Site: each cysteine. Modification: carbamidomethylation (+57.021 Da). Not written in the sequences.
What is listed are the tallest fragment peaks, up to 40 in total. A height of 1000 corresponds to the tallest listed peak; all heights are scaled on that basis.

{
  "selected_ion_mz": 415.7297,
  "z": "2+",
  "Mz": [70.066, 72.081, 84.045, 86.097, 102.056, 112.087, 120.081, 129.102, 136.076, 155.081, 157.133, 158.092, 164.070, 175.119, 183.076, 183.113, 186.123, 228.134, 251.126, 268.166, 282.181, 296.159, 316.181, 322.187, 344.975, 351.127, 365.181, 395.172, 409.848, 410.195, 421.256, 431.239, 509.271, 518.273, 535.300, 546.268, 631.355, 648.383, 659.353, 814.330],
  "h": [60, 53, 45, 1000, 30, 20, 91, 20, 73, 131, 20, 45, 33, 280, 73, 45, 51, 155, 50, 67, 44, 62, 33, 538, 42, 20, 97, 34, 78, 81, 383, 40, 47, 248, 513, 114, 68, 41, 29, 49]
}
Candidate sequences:
  (pyro)-QALNVFR (0.99)
PTMs: cyclisation to pyroglutamate on the N-terminus; Formula: C38H59N11O10; Backbone bonds with an ion: 5 of 6; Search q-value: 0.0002; Protein's organism: Sordaria macrospora; Neutral mass: 829.445 Da; Order not fixed by the main ion series: Q1-A2
Fragment assignments: 72.081 (imm V), 84.045 (a1), 86.097 (imm L/I), 112.087 (imm R-NH3), 120.081 (imm F), 155.081 (a2), 158.092 (y1-NH3), 175.119 (y1), 183.076 (b2), 228.134 (int. LN), 268.166 (a3), 296.159 (b3), 316.181 (y5-NH3^2), 322.187 (y2), 421.256 (y3), 509.271 (b5), 518.273 (y4-NH3), 535.300 (y4), 631.355 (y5-NH3), 648.383 (y5)

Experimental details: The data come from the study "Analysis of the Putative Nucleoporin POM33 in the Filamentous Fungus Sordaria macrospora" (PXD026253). The sample is from Sordaria macrospora. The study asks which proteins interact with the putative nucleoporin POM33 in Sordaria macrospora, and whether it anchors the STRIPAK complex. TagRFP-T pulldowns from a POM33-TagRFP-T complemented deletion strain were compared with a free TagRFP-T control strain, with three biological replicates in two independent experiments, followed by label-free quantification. Conditions of this sample: material: mycelium; medium: biomalt maize medium (BMM), liquid; time: 3 days growth; extract: anti-TagRFP-T pulldown, in-gel tryptic digest. The proteins were cleaved with trypsin. Mass spectrometer used: Q Exactive HF. The software merged each recognised isotope cluster into one peak at charge 1.